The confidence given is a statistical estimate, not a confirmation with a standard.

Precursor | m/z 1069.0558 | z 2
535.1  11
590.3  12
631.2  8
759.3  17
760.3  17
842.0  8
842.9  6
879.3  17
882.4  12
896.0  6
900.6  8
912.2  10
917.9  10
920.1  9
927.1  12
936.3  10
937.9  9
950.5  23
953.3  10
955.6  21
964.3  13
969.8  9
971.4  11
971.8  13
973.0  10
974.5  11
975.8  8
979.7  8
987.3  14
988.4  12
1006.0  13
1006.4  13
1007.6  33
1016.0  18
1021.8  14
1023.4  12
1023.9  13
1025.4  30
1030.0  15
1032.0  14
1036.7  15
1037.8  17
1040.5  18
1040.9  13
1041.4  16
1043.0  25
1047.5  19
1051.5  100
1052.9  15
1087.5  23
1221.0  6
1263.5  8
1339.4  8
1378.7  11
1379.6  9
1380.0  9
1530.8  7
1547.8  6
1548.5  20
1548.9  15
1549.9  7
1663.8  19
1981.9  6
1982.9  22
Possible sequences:
1) (+304.21)-AVDGTTSVEVDGTAQVAGR (confidence 90%)
Modified residues: a TMTpro tag on the N-terminus | Molecular formula: C82[13C]7H150N24[15N]2O34 | Theoretical neutral mass: 2136.0983 Da | Precursor error: -0.6 ppm | Matched intensity: 11% | Bond coverage: 3 of 18 | Protein: MucB/RseB N-terminal domain-containing protein (KY5_4729, A0A291QE18) | Stretches of unproven order: A1-D3, G4-S7, V8-D11, G12-R19
Explained peaks: 590.3 (b3+), 759.3 (y8+), 936.3 (b7+), 1007.6 (a8+), 1378.7 (b11+), 1379.6 (b11+ 13C), 1530.8 (y16-NH3+), 1547.8 (y16+)

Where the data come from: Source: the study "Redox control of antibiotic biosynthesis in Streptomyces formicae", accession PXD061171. The analysed material came from Streptomyces formicae. Digestion enzyme: trypsin. The mass spectrometer used was Orbitrap Eclipse, with CID as the fragmentation method. Fragment masses are of low resolution, good to about 0.5 m/z.